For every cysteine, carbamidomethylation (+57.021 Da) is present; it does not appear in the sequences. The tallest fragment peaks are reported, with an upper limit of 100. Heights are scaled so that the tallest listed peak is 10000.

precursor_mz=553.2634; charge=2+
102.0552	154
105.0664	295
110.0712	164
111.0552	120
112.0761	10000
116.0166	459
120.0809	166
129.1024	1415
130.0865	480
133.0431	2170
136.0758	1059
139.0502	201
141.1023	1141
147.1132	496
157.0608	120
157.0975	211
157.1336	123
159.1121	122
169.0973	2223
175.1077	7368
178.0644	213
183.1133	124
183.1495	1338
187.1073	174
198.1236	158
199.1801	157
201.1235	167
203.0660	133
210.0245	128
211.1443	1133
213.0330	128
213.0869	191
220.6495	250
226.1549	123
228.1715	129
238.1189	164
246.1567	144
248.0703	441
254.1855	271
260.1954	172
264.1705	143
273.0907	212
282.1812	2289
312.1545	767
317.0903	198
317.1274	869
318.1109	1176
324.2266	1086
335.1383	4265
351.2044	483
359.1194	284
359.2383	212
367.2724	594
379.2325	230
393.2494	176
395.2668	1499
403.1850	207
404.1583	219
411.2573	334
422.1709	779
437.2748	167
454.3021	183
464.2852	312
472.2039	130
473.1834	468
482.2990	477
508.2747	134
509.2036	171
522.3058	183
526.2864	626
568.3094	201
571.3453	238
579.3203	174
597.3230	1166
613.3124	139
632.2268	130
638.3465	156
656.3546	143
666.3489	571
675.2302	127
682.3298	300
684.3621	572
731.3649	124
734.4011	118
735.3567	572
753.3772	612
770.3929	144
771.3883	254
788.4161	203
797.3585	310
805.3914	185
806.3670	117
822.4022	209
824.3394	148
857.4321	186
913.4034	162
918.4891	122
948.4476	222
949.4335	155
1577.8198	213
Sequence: unassigned

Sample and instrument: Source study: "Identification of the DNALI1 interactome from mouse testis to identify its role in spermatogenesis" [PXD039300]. Sample: Mus musculus. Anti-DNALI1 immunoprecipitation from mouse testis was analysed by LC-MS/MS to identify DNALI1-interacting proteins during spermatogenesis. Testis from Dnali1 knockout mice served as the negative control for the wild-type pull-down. Sample details: material: testis; genotype: wild type; treatment: anti-DNALI1 immunoprecipitation; extract: anti-DNALI1 immunoprecipitate; method: Orbitrap Fusion HCD DDA. Proteolytic enzyme: trypsin. Fragments with a clear isotope pattern were recalculated as singly charged ions.